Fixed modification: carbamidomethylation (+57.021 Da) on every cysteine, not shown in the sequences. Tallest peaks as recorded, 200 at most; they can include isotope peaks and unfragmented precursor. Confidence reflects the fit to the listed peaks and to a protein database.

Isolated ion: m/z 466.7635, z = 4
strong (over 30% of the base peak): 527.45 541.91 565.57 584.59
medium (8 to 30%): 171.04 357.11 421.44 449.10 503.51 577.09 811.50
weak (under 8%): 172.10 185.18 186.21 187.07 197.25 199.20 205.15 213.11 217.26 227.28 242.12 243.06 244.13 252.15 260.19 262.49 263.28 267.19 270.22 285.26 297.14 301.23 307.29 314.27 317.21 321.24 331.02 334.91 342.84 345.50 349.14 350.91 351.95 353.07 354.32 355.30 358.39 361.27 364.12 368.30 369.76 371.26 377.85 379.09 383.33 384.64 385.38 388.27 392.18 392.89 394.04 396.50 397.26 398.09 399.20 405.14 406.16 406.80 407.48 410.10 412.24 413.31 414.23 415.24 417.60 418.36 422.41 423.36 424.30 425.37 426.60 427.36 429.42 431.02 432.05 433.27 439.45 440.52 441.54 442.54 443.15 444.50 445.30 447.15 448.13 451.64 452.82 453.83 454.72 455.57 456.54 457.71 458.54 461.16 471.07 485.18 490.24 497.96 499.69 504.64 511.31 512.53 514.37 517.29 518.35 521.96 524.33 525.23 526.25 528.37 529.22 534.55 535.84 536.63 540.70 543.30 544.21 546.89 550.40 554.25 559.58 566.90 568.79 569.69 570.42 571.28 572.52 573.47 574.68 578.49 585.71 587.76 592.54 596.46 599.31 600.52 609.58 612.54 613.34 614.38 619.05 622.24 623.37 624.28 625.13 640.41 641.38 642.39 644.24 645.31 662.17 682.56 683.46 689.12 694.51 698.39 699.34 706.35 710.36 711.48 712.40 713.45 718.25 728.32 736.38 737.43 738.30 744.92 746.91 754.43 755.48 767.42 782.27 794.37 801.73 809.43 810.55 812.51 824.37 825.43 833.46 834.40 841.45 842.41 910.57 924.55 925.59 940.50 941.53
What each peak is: {"171.04": "b2", "242.12": "b3", "317.21": "y3", "357.11": "b4", "388.27": "y4", "421.44": "y8²⁺", "503.51": "b11-H2O²⁺ or y15³⁺", "527.45": "y10²⁺", "541.91": "y16³⁺", "565.57": "y17³⁺", "577.09": "y11²⁺", "584.59": "y18³⁺", "612.54": "y12²⁺", "641.38": "b7", "642.39": "b7 M+1", "712.40": "b8", "713.45": "b8 M+1", "811.50": "b9", "812.51": "b9 M+1", "841.45": "y8", "842.41": "y8 M+1", "924.55": "b10", "925.59": "b10 M+1"}
Potential peptides:
1) LGAN[Deamidated]GKVAVIVSNDHAGKL | 95%
Elemental formula: C81H138N24O26
Monoisotopic mass: 1863.0214 Da
Mass error: +1.9 ppm
Explained intensity: 60%
Source protein: IgGFc-binding protein (FCGBP, Q9Y6R7)
Protein positions: 5350-5368
Organism: Homo sapiens
Residues whose order the peaks leave open: G5-V7, S12-H15, G17-L19

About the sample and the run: The sample was prepared from Homo sapiens. Recorded for this sample: method: Orbitrap Fusion Lumos, chymotrypsin digest, CID. The sample was digested using chymotrypsin. For these spectra the fragmentation method was CID. Fragment tolerance: 0.5 m/z.